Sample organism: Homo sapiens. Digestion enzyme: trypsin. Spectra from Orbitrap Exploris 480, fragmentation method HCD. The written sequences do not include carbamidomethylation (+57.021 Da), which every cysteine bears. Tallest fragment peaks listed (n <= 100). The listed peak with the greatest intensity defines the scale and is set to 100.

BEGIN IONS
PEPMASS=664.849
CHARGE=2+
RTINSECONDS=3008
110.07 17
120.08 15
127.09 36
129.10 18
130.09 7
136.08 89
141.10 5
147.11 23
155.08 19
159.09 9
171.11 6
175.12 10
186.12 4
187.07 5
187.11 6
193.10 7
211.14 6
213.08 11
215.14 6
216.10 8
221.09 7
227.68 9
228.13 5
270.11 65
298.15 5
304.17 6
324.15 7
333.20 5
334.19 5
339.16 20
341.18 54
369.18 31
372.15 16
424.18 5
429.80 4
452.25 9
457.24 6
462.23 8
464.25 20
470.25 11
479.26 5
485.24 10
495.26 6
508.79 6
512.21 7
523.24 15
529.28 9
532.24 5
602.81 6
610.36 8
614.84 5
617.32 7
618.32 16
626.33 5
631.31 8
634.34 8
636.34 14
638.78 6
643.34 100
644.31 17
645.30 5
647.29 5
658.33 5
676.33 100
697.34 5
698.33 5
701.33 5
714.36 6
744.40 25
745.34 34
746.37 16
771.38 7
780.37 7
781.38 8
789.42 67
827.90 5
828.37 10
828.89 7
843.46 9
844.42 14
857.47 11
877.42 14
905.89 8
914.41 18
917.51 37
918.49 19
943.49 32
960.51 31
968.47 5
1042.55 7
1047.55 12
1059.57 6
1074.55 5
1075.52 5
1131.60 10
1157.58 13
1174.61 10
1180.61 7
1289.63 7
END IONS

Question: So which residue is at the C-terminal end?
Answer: K, lysine.

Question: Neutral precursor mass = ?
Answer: (m/z − 1.00728) × 2 = 1327.683 Da.

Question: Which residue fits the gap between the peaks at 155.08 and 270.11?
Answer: The residue matching the gap of 115.03 is aspartate (D), residue mass 115.03.

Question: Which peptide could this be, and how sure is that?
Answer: GPDVK[Carbamyl]LPDMSVK (confidence 0.90)

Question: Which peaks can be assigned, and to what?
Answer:
127.09: a2
129.10: y1-H2O
130.09: y1-NH3
147.11: y1
155.08: b2
270.11: b3
341.18: a4
369.18: b4
464.25: y4
523.24: b5-NH3
636.34: y11^2
658.33: y6-H2O
676.33: y6
789.42: y7
943.49: y8-NH3
960.51: y8
1042.55: y9-NH3
1059.57: y9
1157.58: y10-NH3
1174.61: y10

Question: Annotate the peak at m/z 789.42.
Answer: m/z 789.42 = y7; the last 7 residues (LPDMSVK), charge 1+.

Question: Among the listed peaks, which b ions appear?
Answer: b2, b3 and b4.

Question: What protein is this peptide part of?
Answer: Neuroblast differentiation-associated protein AHNAK (AHNAK, Q09666), residues 682 to 693.

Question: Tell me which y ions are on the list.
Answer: y1, y4, y6, y7, y8, y9, y10 and y11.